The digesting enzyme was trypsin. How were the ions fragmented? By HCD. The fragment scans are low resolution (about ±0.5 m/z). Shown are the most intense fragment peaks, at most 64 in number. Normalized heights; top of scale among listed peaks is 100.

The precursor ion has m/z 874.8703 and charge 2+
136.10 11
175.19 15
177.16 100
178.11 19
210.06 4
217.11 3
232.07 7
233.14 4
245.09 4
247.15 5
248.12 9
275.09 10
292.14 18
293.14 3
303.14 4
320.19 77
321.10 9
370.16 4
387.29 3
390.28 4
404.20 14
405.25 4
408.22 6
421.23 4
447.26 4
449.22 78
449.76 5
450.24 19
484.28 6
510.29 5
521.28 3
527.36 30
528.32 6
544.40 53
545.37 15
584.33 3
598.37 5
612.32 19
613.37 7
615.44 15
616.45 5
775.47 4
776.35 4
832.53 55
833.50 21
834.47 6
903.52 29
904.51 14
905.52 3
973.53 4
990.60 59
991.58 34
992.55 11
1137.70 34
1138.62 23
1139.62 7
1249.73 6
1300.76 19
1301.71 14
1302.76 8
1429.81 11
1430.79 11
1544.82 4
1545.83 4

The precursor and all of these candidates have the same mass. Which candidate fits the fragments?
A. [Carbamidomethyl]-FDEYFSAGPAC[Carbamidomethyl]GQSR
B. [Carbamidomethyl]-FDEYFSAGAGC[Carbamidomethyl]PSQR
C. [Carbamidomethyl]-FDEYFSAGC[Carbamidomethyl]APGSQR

C, sequence [Carbamidomethyl]-FDEYFSAGC[Carbamidomethyl]APGSQR.

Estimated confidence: 85%
Identified fragments:
- 177.16: a1
- 449.22: b3
- 320.19: b2
- 990.60: y10
- 832.53: y8
- 544.40: y5
- 1137.70: y11
- 991.58: y10 M+1
- 527.36: y5-17
- 903.52: y9
- 1138.62: y11 M+1
- 833.50: y8 M+1
- 1300.76: y12
- 612.32: b4
- 292.14: a2
- 615.44: y6
- 545.37: y5 M+1
- 175.19: y1
- 1301.71: y12 M+1
- 904.51: y9 M+1
- 1429.81: y13
- 136.10: imm(Y)
- 1430.79: y13 M+1
- 613.37: b4 M+1
- 528.32: y5-17 M+1
- 598.37: y6-17
- 616.45: y6 M+1
- 775.47: y7
- 421.23: a3
- 390.28: y3
- 973.53: y10-17
- 447.26: y4
- 1544.82: y14
- 1545.83: y14 M+1
- 584.33: a4